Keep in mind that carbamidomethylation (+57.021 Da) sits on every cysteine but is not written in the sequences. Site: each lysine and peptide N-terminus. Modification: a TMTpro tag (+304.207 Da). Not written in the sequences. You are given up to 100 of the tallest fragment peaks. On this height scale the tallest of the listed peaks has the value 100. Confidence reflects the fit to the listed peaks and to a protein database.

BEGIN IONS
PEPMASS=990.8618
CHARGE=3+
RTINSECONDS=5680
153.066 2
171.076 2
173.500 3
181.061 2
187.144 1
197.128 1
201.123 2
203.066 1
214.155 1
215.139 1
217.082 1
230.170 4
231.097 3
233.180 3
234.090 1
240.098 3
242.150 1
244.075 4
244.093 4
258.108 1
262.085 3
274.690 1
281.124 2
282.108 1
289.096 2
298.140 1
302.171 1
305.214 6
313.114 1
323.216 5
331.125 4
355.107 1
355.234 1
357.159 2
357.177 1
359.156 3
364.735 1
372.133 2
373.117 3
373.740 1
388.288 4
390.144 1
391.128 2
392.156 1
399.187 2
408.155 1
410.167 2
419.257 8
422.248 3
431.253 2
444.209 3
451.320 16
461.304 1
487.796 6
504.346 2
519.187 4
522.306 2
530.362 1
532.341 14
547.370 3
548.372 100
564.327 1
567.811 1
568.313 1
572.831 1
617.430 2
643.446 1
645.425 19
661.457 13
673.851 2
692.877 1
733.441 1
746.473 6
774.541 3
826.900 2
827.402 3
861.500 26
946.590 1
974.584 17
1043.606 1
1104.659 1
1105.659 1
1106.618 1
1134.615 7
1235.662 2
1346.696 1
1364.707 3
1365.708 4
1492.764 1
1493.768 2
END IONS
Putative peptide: NLITDICTEQCTLSDQLLPK - very high
PTMs: only the fixed ones | Formula: C115[13C]14H218N28[15N]4O42S2 | Calculated monoisotopic mass: 2969.5699 Da | Mass error: -2.1 ppm | Share of listed intensity explained: 81% | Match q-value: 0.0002 | Neutral mass: 2969.564 Da | Order not fixed by the main ion series: C11-L13, S14-Q16
Fragment annotation:
y_2 548.37
b_5 861.50
b_3 645.43
b_6 974.58
y_1 451.32
b_2 532.34
y_3 661.46
b_1 419.26
b_7 1134.62
b_4 746.47
cleaved tag 305.21
b_9 13C 1365.71
internal-CTEQ 519.19
internal-SDQ 331.13
internal-DQ 244.09
internal-CT-H2O 244.08
internal-CTE-H2O 373.12
internal-CT 262.09
internal-LSDQ 444.21
internal-TE 231.10
b_9 1364.71
y_4 774.54
internal-EQ-H2O 240.10
internal-TEQ 359.16
internal-QC 289.10
a_2 504.35
a_3 617.43
b_8 1235.66
internal-CTE 391.13
internal-LS 201.12
b_10 13C 1493.77
internal-QCT-H2O 372.13
y_7 13C 1105.66
internal-IT-H2O 197.13
internal-IT-CO 187.14
y_3-H2O 643.45
y_2(2+) 274.69
internal-DQL 357.18
internal-TD 217.08
internal-SD 203.07
internal-CT-CO 234.09
a_6 946.59
y_7 1104.66
internal-QLL 355.23
b_10 1492.76
internal-QCT 390.14
y_2-H2O 530.36
internal-QL 242.15
internal-EQ 258.11
b_9-H2O 1346.70
internal-TLS 302.17
internal-QL-CO 214.16
internal-IT 215.14
a_7 1106.62
internal-SDQ-H2O 313.11

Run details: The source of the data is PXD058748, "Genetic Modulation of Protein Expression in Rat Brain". Organism(s): Rattus norvegicus. Conditions of this sample: material: whole brain. The digest was prepared with trypsin. Precursors were fragmented using HCD; instrument: Orbitrap Fusion.